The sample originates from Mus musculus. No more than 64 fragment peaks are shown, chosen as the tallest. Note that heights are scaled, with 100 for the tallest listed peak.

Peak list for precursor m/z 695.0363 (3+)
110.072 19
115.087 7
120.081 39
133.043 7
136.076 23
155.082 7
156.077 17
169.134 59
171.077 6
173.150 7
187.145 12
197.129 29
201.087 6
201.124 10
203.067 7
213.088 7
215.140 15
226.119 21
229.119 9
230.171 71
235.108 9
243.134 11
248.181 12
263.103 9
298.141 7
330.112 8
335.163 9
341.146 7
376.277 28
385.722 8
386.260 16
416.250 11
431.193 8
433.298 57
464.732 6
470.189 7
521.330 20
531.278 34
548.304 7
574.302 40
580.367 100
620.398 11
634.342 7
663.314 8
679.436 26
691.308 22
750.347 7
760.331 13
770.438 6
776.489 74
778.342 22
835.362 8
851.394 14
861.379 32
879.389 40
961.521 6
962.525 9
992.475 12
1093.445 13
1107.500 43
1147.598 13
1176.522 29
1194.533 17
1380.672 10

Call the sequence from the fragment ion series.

The precursor sits at m/z 695.0363 with charge 3+, so the neutral mass is 2082.087 Da.

y ions, from the C-terminus, starting at water plus a proton (19.018):
y1 376.277: +357.259 = K(+229.16)
y2 433.298: +57.021 = G
y3 580.367: +147.069 = F
y4 679.436: +99.069 = V
y5 776.489: +97.053 = P
Difference between MH+ and the last y ion: 1306.61 = a gap that this step does not resolve

With a proton (1.007) as the starting point, the b ladder from the N-terminus reads:
b1 416.250: +415.243 = W with the terminal +229.16
b2 531.278: +115.028 = perhaps D
b3 691.308: +160.030 = C(+57.02)
b4 778.342: +87.034 = S
b5 879.389: +101.047 = T
b6 992.475: +113.086 = L/I
b7 1107.500: +115.025 = D
b8 1194.533: +87.033 = S

Between the cleavages of b 1194.533 and y 776.489, by the precursor mass: 113.08 = L/I

Together the steps give (+229.16)-W[115.028 Da]C(+57.02)STLDSLPVFGK(+229.16), with each open stretch written as its mass. Mass does not tell L from I, so L stands for either.

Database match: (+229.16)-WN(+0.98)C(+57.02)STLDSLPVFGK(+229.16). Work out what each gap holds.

115.028: N(+0.98), 115.027 by calculation
Total: 2082.086 Da calculated, 2082.087 Da from the precursor.

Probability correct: 0.99
Peaks accounted for: y1 376.277; y2 433.298; y3 580.367; y4 679.436; y5 776.489; b1 416.250; b2 531.278; b3 691.308; b4 778.342; b5 879.389; b6 992.475; b7 1107.500; b8 1194.533; b4-H2O 760.331; b5-H2O 861.379; b8-H2O 1176.522; a3 663.314; a4 750.347; a5 851.394; int(PV-CO) 169.134; int(TL-CO) 187.145; int(PV) 197.129; int(SL) 201.124; int(DS) 203.067; int(TL) 215.140; int(LD) 229.119; F immonium 120.081; C(cam) immonium 133.043; tag ion 230.171